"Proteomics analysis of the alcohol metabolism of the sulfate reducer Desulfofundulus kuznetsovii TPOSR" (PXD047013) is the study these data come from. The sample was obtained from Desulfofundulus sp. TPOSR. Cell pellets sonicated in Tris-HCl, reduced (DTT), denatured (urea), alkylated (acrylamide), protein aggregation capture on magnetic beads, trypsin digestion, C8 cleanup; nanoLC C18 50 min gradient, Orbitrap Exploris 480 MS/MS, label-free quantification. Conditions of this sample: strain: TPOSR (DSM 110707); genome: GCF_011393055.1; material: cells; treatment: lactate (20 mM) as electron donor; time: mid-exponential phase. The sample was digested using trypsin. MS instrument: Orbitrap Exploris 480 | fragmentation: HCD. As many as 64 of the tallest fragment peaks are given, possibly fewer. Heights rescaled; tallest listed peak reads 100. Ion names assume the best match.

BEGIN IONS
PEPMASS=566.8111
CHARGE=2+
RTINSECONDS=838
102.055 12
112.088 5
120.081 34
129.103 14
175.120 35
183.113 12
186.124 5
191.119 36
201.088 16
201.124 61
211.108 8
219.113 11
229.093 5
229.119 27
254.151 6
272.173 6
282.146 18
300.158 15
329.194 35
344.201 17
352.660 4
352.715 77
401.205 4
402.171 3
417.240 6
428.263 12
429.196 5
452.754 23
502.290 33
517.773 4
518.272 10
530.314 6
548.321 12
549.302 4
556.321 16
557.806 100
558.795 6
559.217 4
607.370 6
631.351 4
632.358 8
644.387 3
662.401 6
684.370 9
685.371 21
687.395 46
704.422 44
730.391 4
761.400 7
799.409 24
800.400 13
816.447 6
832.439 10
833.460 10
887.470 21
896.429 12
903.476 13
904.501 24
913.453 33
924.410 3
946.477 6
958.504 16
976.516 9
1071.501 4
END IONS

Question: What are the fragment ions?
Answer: 175.12 y1; 607.37 y4; 704.42 y5; 352.72 y5²⁺; 833.46 y6; 417.24 y6²⁺; 904.50 y7; 452.75 y7²⁺; 502.29 y8²⁺; 229.12 b2; 300.16 b3; 429.20 b4; 958.50 b8; 687.40 y5-NH3; 344.20 y5-NH3²⁺; 816.45 y6-NH3; 887.47 y7-NH3; 211.11 b2-H2O; 282.15 b3-H2O; 102.06 a1; 201.12 a2; 401.21 a4; 557.81 parent-H2O²⁺; 201.09 int(AE); 530.31 int(PYIR); 112.09 Imm-R-NH3

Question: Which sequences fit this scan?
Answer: EVAEPYIRR
Confidence: secure
Competing matches: none

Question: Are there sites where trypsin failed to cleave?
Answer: 1 missed: after R8.

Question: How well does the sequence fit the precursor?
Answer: Computed m/z 566.8091, giving +3.5 ppm error.

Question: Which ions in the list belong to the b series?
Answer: b2, b3, b4 and b8.